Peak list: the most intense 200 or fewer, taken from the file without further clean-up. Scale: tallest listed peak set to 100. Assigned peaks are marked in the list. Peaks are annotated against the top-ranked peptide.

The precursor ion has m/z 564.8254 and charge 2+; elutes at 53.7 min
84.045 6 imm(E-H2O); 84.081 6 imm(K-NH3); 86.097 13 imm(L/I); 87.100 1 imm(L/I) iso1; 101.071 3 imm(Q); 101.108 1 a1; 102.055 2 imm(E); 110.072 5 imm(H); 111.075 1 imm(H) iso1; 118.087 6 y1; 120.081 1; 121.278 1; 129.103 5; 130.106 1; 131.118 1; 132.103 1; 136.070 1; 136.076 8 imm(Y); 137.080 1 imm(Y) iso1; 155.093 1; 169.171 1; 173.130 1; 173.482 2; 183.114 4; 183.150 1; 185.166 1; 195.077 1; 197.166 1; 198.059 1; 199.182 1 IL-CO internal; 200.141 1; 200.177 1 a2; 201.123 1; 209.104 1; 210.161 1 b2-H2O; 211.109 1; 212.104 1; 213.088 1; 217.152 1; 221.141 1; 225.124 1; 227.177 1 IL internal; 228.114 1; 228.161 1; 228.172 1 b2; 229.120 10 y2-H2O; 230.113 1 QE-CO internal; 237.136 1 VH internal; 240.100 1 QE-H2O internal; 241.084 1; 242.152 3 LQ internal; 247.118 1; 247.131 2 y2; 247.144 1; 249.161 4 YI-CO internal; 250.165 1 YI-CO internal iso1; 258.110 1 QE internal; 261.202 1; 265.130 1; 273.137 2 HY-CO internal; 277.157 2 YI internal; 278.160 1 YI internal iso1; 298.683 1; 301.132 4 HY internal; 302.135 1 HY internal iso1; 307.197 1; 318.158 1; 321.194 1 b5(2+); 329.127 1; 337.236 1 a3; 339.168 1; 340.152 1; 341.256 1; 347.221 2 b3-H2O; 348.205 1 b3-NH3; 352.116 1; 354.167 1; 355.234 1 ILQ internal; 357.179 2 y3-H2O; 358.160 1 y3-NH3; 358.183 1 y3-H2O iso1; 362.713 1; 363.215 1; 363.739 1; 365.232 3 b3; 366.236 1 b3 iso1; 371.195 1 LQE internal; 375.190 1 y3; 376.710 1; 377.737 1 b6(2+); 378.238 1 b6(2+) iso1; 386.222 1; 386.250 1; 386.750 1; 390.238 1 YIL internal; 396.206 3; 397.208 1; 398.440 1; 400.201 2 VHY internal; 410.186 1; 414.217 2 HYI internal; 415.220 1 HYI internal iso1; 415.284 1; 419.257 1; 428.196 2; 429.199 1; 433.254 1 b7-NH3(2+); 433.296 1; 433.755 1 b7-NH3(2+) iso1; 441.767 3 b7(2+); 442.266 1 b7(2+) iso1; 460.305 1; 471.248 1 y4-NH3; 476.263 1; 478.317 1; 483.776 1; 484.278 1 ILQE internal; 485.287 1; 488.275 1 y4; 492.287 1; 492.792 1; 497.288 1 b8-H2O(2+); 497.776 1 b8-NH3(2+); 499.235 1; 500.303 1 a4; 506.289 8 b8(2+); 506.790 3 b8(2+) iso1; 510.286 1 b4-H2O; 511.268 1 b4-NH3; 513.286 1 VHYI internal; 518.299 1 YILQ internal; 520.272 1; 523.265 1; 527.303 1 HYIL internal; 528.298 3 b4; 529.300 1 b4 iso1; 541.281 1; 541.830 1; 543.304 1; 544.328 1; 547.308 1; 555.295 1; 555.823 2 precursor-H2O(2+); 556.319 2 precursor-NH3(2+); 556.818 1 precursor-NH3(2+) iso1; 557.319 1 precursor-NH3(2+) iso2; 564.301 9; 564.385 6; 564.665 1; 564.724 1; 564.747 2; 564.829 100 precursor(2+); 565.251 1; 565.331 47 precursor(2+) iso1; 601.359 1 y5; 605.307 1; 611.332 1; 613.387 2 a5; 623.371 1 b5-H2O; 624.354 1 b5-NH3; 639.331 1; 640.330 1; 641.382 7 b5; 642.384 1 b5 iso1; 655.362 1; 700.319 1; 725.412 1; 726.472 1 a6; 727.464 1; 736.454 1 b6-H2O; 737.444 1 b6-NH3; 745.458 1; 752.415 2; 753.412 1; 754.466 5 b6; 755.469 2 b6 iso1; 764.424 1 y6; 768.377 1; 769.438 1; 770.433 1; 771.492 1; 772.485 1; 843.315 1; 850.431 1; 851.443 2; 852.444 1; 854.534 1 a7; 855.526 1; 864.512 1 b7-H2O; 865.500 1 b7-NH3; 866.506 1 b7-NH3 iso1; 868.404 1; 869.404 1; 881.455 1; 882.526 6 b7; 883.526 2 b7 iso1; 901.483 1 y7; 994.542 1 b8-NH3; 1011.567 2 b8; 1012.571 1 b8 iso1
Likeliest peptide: KVHYILQEV
Probability: 99%
Close rivals: none in contention
Modifications: none
Chemical formula: C53H85N13O14
Calculated monoisotopic mass: 1127.6339 Da
Matched intensity: 79%
Backbone bonds with an ion: 7 of 8
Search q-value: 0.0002
From protein: AP-3 complex subunit sigma-2 (AP3S2, P59780)
Location: 115-123
Measured neutral mass: 1127.636 Da

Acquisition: Source organism: Homo sapiens. Conditions of this sample: run type: fraction series; strain: SK-N-MC expressing HLA-A*02:01; material: cells; health: Ewing sarcoma; treatment: interferon gamma; dose: 100 IU/mL; time: 24 h; extract: HLA class I peptides (bb7.2 immunoprecipitation); fraction: 2. Take into account that no protease digestion was applied to these peptides. Mass spectrometer: Orbitrap Fusion. Fragmentation method: HCD.